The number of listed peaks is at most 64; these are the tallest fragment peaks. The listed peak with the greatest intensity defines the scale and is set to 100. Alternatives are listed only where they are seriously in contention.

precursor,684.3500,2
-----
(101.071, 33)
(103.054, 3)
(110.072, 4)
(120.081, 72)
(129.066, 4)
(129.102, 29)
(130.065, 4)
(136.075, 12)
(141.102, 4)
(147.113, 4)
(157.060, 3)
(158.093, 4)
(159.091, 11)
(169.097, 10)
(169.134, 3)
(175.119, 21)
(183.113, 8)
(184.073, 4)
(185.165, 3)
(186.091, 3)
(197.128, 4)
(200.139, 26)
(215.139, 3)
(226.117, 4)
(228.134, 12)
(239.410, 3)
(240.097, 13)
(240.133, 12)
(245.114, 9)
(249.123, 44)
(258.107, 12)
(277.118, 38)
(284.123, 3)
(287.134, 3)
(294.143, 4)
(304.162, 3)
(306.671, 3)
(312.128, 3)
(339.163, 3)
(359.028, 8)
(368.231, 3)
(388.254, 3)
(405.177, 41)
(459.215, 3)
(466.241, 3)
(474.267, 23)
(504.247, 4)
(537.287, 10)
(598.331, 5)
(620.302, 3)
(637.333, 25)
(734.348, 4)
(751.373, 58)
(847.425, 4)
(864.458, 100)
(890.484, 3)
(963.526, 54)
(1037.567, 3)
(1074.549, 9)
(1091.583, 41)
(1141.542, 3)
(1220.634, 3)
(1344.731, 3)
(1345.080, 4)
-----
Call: FEQVLNYGLER
Estimated confidence: very high, 99%
Theoretical neutral mass: 1366.6881 Da; Precursor error: -1.9 ppm; Intensity explained: 78%; Bonds covered: 9 of 10; Organism: Verticillium dahliae
Explained peaks:
| m/z | ion |
|---|---|
| 175.12 | y1 |
| 304.16 | y2 |
| 474.27 | y4 |
| 637.33 | y5 |
| 751.37 | y6 |
| 864.46 | y7 |
| 963.53 | y8 |
| 1091.58 | y9 |
| 1220.63 | y10 |
| 277.12 | b2 |
| 405.18 | b3 |
| 504.25 | b4 |
| 158.09 | y1-NH3 |
| 287.13 | y2-NH3 |
| 620.30 | y5-NH3 |
| 734.35 | y6-NH3 |
| 847.43 | y7-NH3 |
| 1074.55 | y9-NH3 |
| 537.29 | y9-H2O^2+ |
| 249.12 | a2 |
| 200.14 | int(QV-CO) |
| 228.13 | int(QV) |
| 240.10 | int(EQ-H2O) |
| 258.11 | int(EQ) |
| 101.07 | imm Q |
| 120.08 | imm F |
| 136.08 | imm Y |

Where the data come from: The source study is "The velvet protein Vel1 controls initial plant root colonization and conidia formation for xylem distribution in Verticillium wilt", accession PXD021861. This one is from Verticillium dahliae JR2. Proteins were subjected to digestion with trypsin. The measurements were made on Q Exactive HF. Fragments with a clear isotope pattern were recalculated as singly charged ions.